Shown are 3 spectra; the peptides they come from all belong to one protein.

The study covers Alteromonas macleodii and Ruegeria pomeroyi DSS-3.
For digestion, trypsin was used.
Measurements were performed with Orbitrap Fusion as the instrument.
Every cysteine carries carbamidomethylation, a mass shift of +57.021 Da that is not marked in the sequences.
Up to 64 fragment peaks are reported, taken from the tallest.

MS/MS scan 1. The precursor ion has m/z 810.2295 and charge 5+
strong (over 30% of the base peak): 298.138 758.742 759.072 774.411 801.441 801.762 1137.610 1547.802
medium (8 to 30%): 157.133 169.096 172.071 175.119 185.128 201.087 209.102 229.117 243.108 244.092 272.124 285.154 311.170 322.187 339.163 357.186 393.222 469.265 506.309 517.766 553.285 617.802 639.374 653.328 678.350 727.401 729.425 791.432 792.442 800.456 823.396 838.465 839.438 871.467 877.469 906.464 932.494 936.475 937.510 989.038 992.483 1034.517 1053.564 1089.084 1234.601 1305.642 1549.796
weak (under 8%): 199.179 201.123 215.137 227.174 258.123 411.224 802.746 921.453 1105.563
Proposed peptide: AHIALGDLDQAEAILNGAPAEISTKPELEAAHAQLELAR
Estimated confidence: 0.99
Assigned peaks: 759.07 y21+++ isotope, 1137.61 y21++, 758.74 y21+++, 1547.80 y14+, 774.41 y14++, 298.14 internal PAE, 801.44 y23+++, 932.49 y17++, 1305.64 b13+, 553.29 b11++, 678.35 b7+, 201.09 internal AE, 800.46 y7+, 937.51 y8+, 617.80 b12++, 209.10 b2+, 906.46 b9+, 175.12 y1+, 244.09 internal DQ, 989.04 y18++, 1034.52 b10+, 285.15 internal LNG, 185.13 internal IA, 653.33 b13++, 839.44 y24+++, 506.31 b5+, 322.19 b3+, 393.22 b4+, 243.11 internal NGA, 838.47 y15++, 169.10 internal AP, 1234.60 b12+, 469.27 y8++, 791.43 b8+, 229.12 internal DL, 272.12 internal AEA, 517.77 b10++, 1089.08 y20++, 157.13 internal IA-CO, 172.07 internal NG, 1053.56 y19++, 729.43 y6+, 1105.56 b11+, 199.18 internal IL-CO, 201.12 internal IS, 227.17 internal IL, 411.22 internal PAEI

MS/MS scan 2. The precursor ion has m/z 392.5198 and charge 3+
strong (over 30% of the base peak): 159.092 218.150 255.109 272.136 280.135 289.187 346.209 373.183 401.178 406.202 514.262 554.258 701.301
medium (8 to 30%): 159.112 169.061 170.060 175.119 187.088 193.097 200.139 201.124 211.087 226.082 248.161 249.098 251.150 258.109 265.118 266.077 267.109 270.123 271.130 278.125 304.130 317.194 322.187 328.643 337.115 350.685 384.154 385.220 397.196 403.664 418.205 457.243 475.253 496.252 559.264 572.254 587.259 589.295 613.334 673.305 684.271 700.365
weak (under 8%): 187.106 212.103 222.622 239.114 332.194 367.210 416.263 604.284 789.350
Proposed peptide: DREWNEGAAK
Estimated confidence: 0.99
Assigned peaks: 346.21 y4+, 218.15 y2+, 159.09 W immonium, 401.18 b3+, 255.11 b2-NH3+, 272.14 b2+, 701.30 b5+, 289.19 y3+, 373.18 a3+, 475.25 y5+, 587.26 b4+, 457.24 y5-H2O+, 559.26 a4+, 200.14 y2-H2O+, 684.27 b5-NH3+, 384.15 b3-NH3+, 673.31 a5+, 589.30 y6+, 258.11 internal EGA, 201.12 y2-NH3+
Probable co-eluting peptide: EGYESVEHTK (3+), giving 248.16 y2+, 385.22 y3+, 514.26 y4+, 613.33 y5+, 700.37 y6+

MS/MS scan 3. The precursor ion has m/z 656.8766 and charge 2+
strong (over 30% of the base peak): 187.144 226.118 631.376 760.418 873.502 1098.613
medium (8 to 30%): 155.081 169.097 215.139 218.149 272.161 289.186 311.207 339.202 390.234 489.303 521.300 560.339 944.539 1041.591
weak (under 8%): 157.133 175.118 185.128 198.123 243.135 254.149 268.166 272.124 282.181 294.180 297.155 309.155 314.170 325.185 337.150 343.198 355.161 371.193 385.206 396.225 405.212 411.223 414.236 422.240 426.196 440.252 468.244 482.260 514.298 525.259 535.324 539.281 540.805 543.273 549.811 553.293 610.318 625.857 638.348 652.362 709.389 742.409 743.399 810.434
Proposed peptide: TLGPALEAAVTAAK
Estimated confidence: 0.99
Assigned peaks: 187.14 a2+, 760.42 y8+, 226.12 internal GPA, 1098.61 y12+, 873.50 y9+, 631.38 y7+, 521.30 y11++, 215.14 b2+, 944.54 y10+, 155.08 internal GP, 390.23 y4+, 560.34 y6+, 169.10 internal PA, 1041.59 y11+, 289.19 y3+, 489.30 y5+, 339.20 internal LGPA, 218.15 y2+, 272.16 b3+, 282.18 internal PAL, 549.81 y12++, 422.24 b5-H2O+, 440.25 b5+, 254.15 b3-H2O+, 411.22 internal PALE, 742.41 y8-H2O+, 553.29 internal PALEAA, 535.32 b6-H2O+, 343.20 internal AAVT, 157.13 internal AL-CO, 540.81 y12-H2O++, 482.26 internal PALEA, 314.17 internal ALE, 268.17 internal LGP, 243.14 internal LE, 743.40 y8-NH3+, 385.21 internal ALEA, 272.12 internal EAA, 185.13 internal AL, 371.19 internal EAAV

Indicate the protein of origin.
Thioredoxin (SPO3423, Q5LMY9, Ruegeria pomeroyi).

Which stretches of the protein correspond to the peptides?
TLGPALEAAVTAAK (50-63), AHIALGDLDQAEAILNGAPAEISTKPELEAAHAQLELAR (175-213), DREWNEGAAK (265-274).

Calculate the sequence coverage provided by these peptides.
21% (63 of 304 residues).